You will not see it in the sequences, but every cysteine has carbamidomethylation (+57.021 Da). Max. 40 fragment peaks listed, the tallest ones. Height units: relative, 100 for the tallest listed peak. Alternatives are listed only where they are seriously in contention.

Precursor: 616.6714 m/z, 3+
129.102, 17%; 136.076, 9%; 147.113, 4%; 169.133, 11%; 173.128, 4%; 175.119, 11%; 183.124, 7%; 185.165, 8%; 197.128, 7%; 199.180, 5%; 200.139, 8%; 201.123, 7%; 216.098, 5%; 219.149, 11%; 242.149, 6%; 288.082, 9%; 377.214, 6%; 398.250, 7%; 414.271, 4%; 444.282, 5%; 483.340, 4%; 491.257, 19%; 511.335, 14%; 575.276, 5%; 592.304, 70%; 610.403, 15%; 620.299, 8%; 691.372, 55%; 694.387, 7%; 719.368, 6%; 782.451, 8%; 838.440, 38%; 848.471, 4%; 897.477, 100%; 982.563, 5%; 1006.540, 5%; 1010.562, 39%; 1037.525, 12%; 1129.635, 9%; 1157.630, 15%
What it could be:
#1 RIQLVGDDLFVTNTTR: 99%
Theoretical neutral mass: 1846.9901 Da
Precursor mass error: +1.2 ppm
Matched intensity: 76%
Organism: Acetivibrio thermocellus
Observed mass: 1846.992 Da
Residues the ladder does not order: R1-Q3, G6-D7
Assigned peaks:
175.119	y1
377.214	y3
491.257	y4
592.304	y5
691.372	y6
838.440	y7
398.250	b3
511.335	b4
610.403	b5
782.451	b7
897.477	b8
1010.562	b9
1157.630	b10
575.276	y5-NH3
483.340	a4
982.563	a9
1129.635	a10
173.128	internal-VT-CO
201.123	internal-VT
216.098	internal-TN
242.149	internal-IQ
288.082	internal-GDD

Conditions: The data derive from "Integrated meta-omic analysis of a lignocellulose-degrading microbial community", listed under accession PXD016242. Conditions of this sample: organism: SEM1b microbial consortium (Ruminiclostridium thermocellum, Coprothermobacter proteolyticus, Methanothermobacter thermautotrophicus and others); material: cells from culture; medium: spruce cellulose medium; time: 13 h. Digestion was done with trypsin. Acquired on Q Exactive with HCD.